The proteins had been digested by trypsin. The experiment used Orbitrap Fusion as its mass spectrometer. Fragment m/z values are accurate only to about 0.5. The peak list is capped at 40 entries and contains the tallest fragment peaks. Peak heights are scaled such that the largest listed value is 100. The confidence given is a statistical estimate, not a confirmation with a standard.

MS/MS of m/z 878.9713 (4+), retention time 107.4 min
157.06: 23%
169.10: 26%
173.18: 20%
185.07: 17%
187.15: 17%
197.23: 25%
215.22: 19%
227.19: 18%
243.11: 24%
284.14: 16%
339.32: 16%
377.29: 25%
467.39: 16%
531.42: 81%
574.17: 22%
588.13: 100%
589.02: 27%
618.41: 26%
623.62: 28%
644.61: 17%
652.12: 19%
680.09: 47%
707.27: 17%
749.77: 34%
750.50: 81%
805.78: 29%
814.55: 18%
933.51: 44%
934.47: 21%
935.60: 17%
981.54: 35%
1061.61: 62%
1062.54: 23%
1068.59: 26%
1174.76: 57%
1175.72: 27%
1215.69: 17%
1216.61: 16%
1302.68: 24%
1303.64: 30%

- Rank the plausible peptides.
  DVIQNHLLQLLALTALEEPVSFSPHELQTEK (firm)

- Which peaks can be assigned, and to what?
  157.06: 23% [?]
169.10: 26% [?]
173.18: 20% [?]
185.07: 17% [?]
187.15: 17% [a2]
197.23: 25% [b2-18]
215.22: 19% [b2]
227.19: 18% [?]
243.11: 24% [?]
284.14: 16% [?]
339.32: 16% [?]
377.29: 25% [y3]
467.39: 16% [b8^2]
531.42: 81% [b9^2]
574.17: 22% [?]
588.13: 100% [b10^2]
589.02: 27% [?]
618.41: 26% [y5]
623.62: 28% [?]
644.61: 17% [b11^2]
652.12: 19% [y11^2]
680.09: 47% [b12^2]
707.27: 17% [b6]
749.77: 34% [?]
750.50: 81% [?]
805.78: 29% [?]
814.55: 18% [?]
933.51: 44% [b8]
934.47: 21% [b8+i]
935.60: 17% [?]
981.54: 35% [y8]
1061.61: 62% [b9]
1062.54: 23% [b9+i]
1068.59: 26% [y9]
1174.76: 57% [b10]
1175.72: 27% [b10+i]
1215.69: 17% [y10]
1216.61: 16% [y10+i]
1302.68: 24% [y11]
1303.64: 30% [?]

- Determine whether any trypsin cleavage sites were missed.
  Zero.

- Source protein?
  Glucose-6-phosphate 1-dehydrogenase (zwf, I7G198), residues 265 to 295.